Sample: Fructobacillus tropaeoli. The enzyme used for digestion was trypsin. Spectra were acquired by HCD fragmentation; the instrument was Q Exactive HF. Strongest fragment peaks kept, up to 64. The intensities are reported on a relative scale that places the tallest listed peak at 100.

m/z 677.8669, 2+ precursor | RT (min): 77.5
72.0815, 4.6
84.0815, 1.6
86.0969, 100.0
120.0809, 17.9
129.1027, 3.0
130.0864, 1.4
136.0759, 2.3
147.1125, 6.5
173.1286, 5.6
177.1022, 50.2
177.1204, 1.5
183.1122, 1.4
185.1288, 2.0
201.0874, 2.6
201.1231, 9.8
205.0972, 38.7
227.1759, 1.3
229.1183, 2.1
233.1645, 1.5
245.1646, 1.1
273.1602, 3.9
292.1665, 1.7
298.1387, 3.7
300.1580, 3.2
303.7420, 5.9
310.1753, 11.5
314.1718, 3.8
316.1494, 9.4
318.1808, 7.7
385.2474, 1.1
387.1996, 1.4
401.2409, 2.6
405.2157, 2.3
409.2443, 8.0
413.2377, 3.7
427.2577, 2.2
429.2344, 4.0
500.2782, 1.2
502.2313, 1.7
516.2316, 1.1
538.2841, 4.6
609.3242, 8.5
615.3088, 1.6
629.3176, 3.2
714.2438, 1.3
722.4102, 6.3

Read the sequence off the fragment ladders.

Precursor: m/z 677.8669; charge: 2+; neutral mass: 1353.719 Da.

With water plus a proton (19.018) as the starting point, the y ladder from the C-terminus reads:
y1 147.1125: +128.0947 = K
y2 310.1753: +163.0628 = Y
y3 409.2443: +99.0690 = V
y4 538.2841: +129.0398 = E
y5 609.3242: +71.0401 = A
y6 722.4102: +113.0860 = L/I
MH+ minus the last y ion: 632.32 = residues not identified by this step

Start at 1.007 (a proton) and follow the b series from the N-terminus:
b2 205.0972: +204.0899 = a mass that would fit F + G
b3 318.1808: +113.0836 = L/I
b4 405.2157: +87.0349 = S

Between the cleavages of b 405.2157 and y 722.4102, by the precursor mass: 228.11 = a mass that would fit D + L/I, or E + V, or M + P

The steps fix [gap 204.0899]LS[gap 228.11]LAEVYK, where a mass stands for residues that they leave open. Read L as L or I.

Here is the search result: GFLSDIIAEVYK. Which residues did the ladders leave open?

GF weighs 204.090, for the gap of 204.0899.
DI weighs 228.111, for the gap of 228.11.
The peptide's calculated mass is 1353.718 Da.

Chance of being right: 0.99
Assignments: 72.0815 = imm V, 84.0815 = imm K-17, 86.0969 = imm L/I, 120.0809 = imm F, 129.1027 = y1-18, 130.0864 = y1-17, 136.0759 = imm Y, 147.1125 = y1, 173.1286 = internal LS-28, 177.1022 = a2, 183.1122 = internal LS-18, 185.1288 = internal IA, 201.0874 = internal AE, 201.1231 = internal LS, 205.0972 = b2, 227.1759 = internal II, 229.1183 = internal DI, 292.1665 = y2-18, 298.1387 = internal LSD-18, 310.1753 = y2, 314.1718 = internal IAE, 316.1494 = internal LSD, 318.1808 = b3, 387.1996 = b4-18, 405.2157 = b4, 409.2443 = y3, 413.2377 = internal DIIA, 427.2577 = internal IIAE, 429.2344 = internal LSDI, 502.2313 = b5-18, 538.2841 = y4, 609.3242 = y5, 615.3088 = b6-18, 722.4102 = y6